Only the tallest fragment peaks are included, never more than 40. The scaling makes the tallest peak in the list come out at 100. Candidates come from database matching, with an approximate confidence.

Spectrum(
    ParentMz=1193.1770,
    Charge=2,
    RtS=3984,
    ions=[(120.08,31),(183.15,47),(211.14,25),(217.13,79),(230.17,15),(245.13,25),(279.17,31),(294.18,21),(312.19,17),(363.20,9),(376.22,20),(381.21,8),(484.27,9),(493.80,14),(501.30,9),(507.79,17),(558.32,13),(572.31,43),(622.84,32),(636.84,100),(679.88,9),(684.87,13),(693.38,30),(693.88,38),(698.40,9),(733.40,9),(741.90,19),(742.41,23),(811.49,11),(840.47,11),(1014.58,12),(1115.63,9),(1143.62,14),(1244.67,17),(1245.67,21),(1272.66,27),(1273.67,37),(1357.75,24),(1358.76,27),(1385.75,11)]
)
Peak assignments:
m/z 279.17: y(2) +FL
m/z 376.22: y(3) +P
m/z 501.30: b(2) +[TMT6plex]-RD
m/z 1014.58: b(7)
m/z 1143.62: b(8) +E
m/z 1272.66: b(9) +E
m/z 636.84: b(9)^2
m/z 1385.75: b(10) +L
m/z 693.38: b(10)^2
m/z 741.90: b(11)^2 +P
m/z 484.27: b(2)-17
m/z 698.40: b(4)-17
m/z 811.49: b(5)-17
m/z 840.47: b(13)-17^2
m/z 1115.63: a(8)
m/z 1244.67: a(9)
m/z 1357.75: a(10)
m/z 294.18: internal PLT-18
m/z 312.19: internal PLT
m/z 120.08: imm(F)
m/z 230.17: whole tag
m/z 693.88: b(10)^2 iso1
m/z 742.41: b(11)^2 iso1
m/z 1245.67: a(9) iso1
m/z 1273.67: b(9) iso1
m/z 1358.76: a(10) iso1
Possible peptides:
  [TMT6plex]-RDTLLGEEELPLTSLLPFL - 0.90
Calculated monoisotopic mass: 2384.3406 Da
Mass error: -0.5 ppm
Explained intensity: 63%
Bond coverage: 8 of 18
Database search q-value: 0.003
From protein: C2 calcium-dependent domain containing 4C (C2cd4c, A0ABK0LDH7)
Species: Rattus norvegicus

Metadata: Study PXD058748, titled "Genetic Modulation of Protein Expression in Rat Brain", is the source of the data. Derived from Rattus norvegicus. Enzymatic digestion was performed using trypsin. Fragmentation: HCD; instrument: Orbitrap Fusion.